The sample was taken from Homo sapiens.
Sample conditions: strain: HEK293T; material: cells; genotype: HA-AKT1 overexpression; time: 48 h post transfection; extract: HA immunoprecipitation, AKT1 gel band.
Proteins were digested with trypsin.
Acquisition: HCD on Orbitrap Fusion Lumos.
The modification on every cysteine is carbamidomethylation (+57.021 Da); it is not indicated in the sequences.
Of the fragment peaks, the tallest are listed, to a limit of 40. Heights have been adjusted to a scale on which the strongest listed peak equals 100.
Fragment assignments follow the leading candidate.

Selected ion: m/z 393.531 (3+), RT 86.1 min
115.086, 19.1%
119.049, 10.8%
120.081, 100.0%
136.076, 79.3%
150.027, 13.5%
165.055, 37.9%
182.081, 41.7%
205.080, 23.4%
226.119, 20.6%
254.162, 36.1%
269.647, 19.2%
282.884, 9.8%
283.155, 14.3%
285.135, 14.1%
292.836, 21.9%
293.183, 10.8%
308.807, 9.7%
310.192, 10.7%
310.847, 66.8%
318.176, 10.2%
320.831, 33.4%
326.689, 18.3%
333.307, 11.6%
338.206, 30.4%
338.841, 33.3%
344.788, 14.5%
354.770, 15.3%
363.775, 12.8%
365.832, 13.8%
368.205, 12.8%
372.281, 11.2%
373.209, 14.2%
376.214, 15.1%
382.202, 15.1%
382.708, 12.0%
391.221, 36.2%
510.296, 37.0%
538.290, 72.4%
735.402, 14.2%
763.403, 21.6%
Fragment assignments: 182.081 is y1 +Y; 254.162 is b2 +RP; 391.221 is b3 +H; 538.290 is b4 +F; 269.647 is b4++; 318.176 is b5++ +P; 763.403 is b6 +Q; 382.202 is b6++; 373.209 is b3-H2O; 510.296 is a4; 735.402 is a6; 226.119 is int PQ; 285.135 is int HF; 120.081 is imm(F); 136.076 is imm(Y)
Likeliest peptide: RPHFPQFSY (confidence 0.99)
Modified residues: none
Molecular formula: C57H75N15O13
Calculated mass: 1177.5669 Da
Matched intensity: 52%
Bonds covered: 6 of 8
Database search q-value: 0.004
Observed mass: 1177.571 Da